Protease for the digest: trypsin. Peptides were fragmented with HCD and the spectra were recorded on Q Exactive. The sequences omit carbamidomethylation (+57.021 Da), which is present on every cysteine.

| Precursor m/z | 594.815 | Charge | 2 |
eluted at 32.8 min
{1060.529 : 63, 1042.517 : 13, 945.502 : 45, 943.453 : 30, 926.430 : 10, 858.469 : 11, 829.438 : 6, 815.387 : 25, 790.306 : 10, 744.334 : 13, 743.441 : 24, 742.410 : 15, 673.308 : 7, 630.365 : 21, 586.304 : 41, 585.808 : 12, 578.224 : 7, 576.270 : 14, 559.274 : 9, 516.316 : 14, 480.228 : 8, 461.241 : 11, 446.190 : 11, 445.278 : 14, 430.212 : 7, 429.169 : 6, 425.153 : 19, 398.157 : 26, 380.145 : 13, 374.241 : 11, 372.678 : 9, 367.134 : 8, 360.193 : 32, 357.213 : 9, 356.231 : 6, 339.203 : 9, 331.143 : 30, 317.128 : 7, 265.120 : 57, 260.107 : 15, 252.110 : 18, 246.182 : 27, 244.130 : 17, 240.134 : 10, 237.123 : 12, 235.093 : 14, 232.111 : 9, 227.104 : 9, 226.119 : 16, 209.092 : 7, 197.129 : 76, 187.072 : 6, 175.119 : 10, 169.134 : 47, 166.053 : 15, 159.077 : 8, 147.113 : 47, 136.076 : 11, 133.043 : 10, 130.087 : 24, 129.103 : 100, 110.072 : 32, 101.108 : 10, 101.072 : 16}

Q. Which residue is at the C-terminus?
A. Lysine (K).

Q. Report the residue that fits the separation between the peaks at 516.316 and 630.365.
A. The two peaks differ by 114.049; this matches asparagine (N), residue mass 114.043.

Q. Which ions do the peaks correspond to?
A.
| m/z | ion |
|---|---|
| 147.113 | y1 |
| 246.182 | y2 |
| 374.241 | y3 |
| 445.278 | y4 |
| 516.316 | y5 |
| 630.365 | y6 |
| 743.441 | y7 |
| 858.469 | y8 |
| 945.502 | y9 |
| 1060.529 | y10 |
| 244.130 | b2 |
| 446.190 | b4 |
| 559.274 | b5 |
| 372.678 | b7++ |
| 815.387 | b8 |
| 943.453 | b9 |
| 1042.517 | b10 |
| 129.103 | y1-H2O |
| 130.087 | y1-NH3 |
| 356.231 | y3-H2O |
| 357.213 | y3-NH3 |
| 226.119 | b2-H2O |
| 227.104 | b2-NH3 |
| 926.430 | b9-NH3 |
| 101.108 | a1 |
| 585.808 | p-H2O++ |
| 586.304 | p-NH3++ |
| 101.072 | immonium Q |

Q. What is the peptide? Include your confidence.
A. KDSDLNAAQVK
Reliability: firm, 99%
Other contenders: none

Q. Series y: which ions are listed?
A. y1, y2, y3, y4, y5, y6, y7, y8, y9 and y10.